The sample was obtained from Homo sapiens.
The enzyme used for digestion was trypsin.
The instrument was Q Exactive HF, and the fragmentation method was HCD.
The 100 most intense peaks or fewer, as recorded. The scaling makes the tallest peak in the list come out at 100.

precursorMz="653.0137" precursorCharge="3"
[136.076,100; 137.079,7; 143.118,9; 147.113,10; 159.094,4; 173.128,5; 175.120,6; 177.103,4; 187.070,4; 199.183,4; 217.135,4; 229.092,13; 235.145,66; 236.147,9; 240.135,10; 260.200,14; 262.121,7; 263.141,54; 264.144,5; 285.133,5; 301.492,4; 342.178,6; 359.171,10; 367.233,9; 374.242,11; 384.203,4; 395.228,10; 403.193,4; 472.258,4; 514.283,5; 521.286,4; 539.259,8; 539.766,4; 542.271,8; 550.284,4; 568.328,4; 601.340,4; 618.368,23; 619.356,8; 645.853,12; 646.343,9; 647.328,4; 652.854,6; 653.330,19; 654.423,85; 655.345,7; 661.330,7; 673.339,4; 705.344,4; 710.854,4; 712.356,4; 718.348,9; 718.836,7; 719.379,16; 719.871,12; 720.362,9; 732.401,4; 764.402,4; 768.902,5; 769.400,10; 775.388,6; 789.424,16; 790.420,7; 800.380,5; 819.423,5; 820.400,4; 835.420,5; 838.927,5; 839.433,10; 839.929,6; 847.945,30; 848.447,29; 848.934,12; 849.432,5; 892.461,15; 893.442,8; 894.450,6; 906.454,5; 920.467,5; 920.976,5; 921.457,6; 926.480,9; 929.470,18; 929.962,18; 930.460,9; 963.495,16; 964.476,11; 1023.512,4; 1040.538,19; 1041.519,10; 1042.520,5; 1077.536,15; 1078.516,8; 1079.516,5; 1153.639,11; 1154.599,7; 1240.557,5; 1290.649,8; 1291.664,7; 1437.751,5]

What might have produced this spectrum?
VYGTVFHINHGNPFNLK
Probability: 99%

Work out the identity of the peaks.
Y immonium (136.076) | Y immonium iso1 (137.079) | y1 (147.113) | a2 (235.145) | a2 iso1 (236.147) | y2 (260.200) | internal FN (262.121) | b2 (263.141) | b2 iso1 (264.144) | internal NPF (359.171) | y3 (374.242) | internal VFH (384.203) | b4-H2O (403.193) | internal PFNL (472.258) | y5-NH3 (601.340) | y5 (618.368) | y11 2+ (645.853) | p-NH3 3+ (647.328) | b12-H2O 2+ (661.330) | y12-NH3 2+ (710.854) | y12 2+ (719.379) | y6 (732.401) | y13 2+ (768.902) | y7 (789.424) | y7 iso1 (790.420) | y14 2+ (819.423) | y15-H2O 2+ (838.927) | y15-NH3 2+ (839.433) | y15-NH3 2+ iso1 (839.929) | y15 2+ (847.945) | y15 2+ iso1 (848.447) | y16-H2O 2+ (920.467) | y16-H2O 2+ iso1 (920.976) | y8 (926.480) | y16 2+ (929.470) | y9-NH3 (1023.512) | y9 (1040.538) | y10 (1153.639) | y11 (1290.649) | y12 (1437.751)
Another precursor seems to contribute: NNLAGAEELFAR, 2+, precursor 652.84. Ions: y1 (175.120) | b3 (342.178) | y6 (764.402) | y8 (892.461) | y9 (963.495)